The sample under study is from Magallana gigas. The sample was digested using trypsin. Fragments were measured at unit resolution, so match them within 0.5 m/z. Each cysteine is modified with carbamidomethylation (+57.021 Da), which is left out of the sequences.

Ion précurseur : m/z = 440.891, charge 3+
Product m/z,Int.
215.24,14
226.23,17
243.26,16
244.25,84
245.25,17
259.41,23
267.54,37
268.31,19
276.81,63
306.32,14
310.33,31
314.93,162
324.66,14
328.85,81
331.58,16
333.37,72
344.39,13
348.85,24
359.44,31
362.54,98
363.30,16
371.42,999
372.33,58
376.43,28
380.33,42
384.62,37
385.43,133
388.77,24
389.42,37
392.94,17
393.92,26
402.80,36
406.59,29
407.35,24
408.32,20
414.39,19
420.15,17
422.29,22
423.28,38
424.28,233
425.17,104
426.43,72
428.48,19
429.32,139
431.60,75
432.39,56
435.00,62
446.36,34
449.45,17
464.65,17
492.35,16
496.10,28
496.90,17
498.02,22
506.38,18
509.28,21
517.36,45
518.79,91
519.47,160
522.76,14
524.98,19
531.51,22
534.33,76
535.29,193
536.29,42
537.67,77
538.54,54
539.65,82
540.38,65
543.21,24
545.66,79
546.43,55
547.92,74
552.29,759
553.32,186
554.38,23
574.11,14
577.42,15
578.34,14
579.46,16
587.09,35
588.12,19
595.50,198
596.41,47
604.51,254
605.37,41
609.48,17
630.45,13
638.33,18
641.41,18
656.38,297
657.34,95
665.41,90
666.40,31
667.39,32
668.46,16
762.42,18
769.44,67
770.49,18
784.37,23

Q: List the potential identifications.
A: LEHEFIQNYK
Conf.: high

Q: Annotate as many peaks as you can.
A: 310.33 [y2]; 328.85 [b5++]; 380.33 [b3]; 385.43 [b6++]; 424.28 [y3]; 509.28 [b4]; 535.29 [y4-NH3]; 536.29 [y4-NH3 iso1]; 539.65 [y8++]; 552.29 [y4]; 553.32 [y4 iso1]; 595.50 [y9-H2O++]; 604.51 [y9++]; 656.38 [b5]; 657.34 [b5 iso1]; 665.41 [y5]; 666.40 [y5 iso1]; 769.44 [b6]; 770.49 [b6 iso1]

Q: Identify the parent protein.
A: Microtubule-associated protein RP/EB family member 3 (CGI_10003169, K1QJL6), residues 127 to 136 (not unique: other genes encoding it, 3).

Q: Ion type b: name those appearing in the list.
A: b3, b4, b5 and b6.

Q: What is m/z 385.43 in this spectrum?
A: The peak at m/z 385.43 comes from b6++, that is, the first 6 residues (LEHEFI), charge 2+.

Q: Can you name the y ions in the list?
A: y2, y3, y4, y5, y8 and y9.